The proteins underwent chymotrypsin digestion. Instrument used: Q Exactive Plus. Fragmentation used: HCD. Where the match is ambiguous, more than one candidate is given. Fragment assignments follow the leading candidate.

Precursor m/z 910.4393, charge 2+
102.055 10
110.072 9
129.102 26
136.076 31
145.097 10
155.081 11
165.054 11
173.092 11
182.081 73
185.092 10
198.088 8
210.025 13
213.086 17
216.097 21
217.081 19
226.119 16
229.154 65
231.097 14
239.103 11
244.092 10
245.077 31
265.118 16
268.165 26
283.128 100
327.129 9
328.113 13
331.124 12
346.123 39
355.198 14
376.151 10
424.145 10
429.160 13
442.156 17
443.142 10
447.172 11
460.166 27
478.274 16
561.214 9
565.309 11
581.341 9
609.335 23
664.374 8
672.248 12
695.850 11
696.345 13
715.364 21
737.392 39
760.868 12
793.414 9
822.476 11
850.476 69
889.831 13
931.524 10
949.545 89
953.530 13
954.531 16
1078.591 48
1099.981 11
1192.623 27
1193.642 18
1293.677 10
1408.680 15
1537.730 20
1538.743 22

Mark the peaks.
182.081 y1 +Y; 283.128 y2 +T; 173.092 b2 +AT; 609.335 b6; 737.392 b7 +Q; 850.476 b8 +L; 949.545 b9 +V; 1078.591 b10 +E; 1192.623 b11 +N; 1293.677 b12 +T; 265.118 y2-H2O; 155.081 b2-H2O; 268.165 b3-H2O; 355.198 b4-H2O; 695.850 b13-H2O++; 696.345 b13-NH3++; 760.868 b14-NH3++; 145.097 a2; 581.341 a6; 822.476 a8; 198.088 internal NT-H2O; 213.086 internal ET-H2O; 216.097 internal NT; 217.081 internal TD; 231.097 internal ET; 244.092 internal EN; 245.077 internal DE; 328.113 internal TDE-H2O; 331.124 internal NTD; 346.123 internal TDE; 447.172 internal TDET; 460.166 internal ENTD; 478.274 internal VHQL; 102.055 immonium E; 110.072 immonium H; 136.076 immonium Y

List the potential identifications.
ATLSVHQLVENTDETY [0.99]

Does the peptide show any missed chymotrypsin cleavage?
The missed-cleavage count is 2, with no cut after L3 and L8.

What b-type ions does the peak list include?
b2, b6, b7, b8, b9, b10, b11 and b12.

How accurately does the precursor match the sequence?
The m/z should be 910.4391 in theory, so the error is +0.3 ppm.